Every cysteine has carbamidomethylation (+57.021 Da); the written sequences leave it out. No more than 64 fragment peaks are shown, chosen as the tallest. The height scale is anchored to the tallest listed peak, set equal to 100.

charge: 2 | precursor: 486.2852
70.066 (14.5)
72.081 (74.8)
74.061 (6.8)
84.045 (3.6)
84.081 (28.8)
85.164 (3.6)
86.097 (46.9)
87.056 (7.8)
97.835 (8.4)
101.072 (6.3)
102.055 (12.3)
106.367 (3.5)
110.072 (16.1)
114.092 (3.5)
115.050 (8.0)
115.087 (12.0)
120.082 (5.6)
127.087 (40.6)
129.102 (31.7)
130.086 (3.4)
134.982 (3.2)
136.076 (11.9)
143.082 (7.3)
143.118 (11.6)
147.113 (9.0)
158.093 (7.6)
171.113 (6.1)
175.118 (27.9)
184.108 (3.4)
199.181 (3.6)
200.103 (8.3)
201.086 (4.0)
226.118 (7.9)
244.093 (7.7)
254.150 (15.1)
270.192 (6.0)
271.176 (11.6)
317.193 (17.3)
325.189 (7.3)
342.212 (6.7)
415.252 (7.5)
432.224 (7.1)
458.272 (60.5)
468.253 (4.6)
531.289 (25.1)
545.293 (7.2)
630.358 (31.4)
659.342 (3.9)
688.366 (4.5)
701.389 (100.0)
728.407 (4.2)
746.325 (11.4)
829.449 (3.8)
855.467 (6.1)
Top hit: [Carbamyl]-VKAVVDAAR [50%]; or VK[Carbamyl]AVVDAAR [35%]; or something else [15%]
Same sequence; the site is what is uncertain.
From protein: 4-hydroxy-3-methylbut-2-en-1-yl diphosphate synthase (flavodoxin) (ispG, Q9HXJ4)
Species: Pseudomonas aeruginosa
Ion assignments (top candidate): 175.118: y1; 317.193: y3; 432.224: y4; 531.289: y5; 630.358: y6; 701.389: y7; 415.252: y8^2+; 143.082: b1; 271.176: b2; 342.212: b3; 158.093: y1-17; 254.150: b2-17; 325.189: b3-17; 115.087: a1; 143.118: int AV-28; 171.113: int AV; 72.081: V immonium; 84.081: K-17 immonium

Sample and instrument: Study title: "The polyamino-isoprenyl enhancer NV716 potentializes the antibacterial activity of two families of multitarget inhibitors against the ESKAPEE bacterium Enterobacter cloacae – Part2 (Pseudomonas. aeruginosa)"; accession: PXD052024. The sample analysed here came from Pseudomonas aeruginosa BWHPSA046. Conditions of this sample: strain: PAO1; material: total cell lysate; extract: streptavidin enrichment of desthiobiotin-clicked proteins. The proteins had been digested by trypsin. Instrument of acquisition: Q Exactive Plus. These are deconvoluted peaks, so an ion of higher charge, the precursor included, can appear at its 1+ m/z.